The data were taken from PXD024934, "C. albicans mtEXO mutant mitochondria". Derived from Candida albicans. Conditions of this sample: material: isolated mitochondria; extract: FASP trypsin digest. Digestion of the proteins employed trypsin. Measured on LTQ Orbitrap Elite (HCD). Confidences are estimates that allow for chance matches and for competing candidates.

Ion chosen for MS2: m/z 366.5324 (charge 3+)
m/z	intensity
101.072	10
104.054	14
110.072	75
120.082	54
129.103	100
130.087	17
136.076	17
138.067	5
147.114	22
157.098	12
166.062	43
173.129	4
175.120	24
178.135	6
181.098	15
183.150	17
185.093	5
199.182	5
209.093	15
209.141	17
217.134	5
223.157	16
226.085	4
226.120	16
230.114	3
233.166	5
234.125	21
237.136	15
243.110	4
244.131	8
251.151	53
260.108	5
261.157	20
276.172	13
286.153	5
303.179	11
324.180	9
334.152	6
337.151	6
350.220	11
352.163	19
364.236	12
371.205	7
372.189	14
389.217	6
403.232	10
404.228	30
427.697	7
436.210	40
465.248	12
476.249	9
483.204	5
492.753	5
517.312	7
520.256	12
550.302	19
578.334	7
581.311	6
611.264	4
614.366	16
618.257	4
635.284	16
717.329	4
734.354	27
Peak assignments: 147.114 -> y1; 261.157 -> y2; 389.217 -> y3; 520.256 -> y4; 635.284 -> y5; 734.354 -> y6; 436.210 -> y7^2+; 492.753 -> y8^2+; 364.236 -> b3; 578.334 -> b5; 129.103 -> y1-H2O; 130.087 -> y1-NH3; 244.131 -> y2-NH3; 371.205 -> y3-H2O; 372.189 -> y3-NH3; 618.257 -> y5-NH3; 717.329 -> y6-NH3; 427.697 -> y7-NH3^2+; 199.182 -> a2; 350.220 -> int IHV; 352.163 -> int HVD; 465.248 -> int IHVD; 483.204 -> int HVDM; 101.072 -> imm(Q); 104.054 -> imm(M); 110.072 -> imm(H)
Peptide: IIHVDMQNK, 0.99
Mods: none
Precursor mass error: +5.0 ppm
Bonds covered: 8 of 8
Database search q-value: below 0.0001
Organism: Candida albicans
Stretches of unproven order: none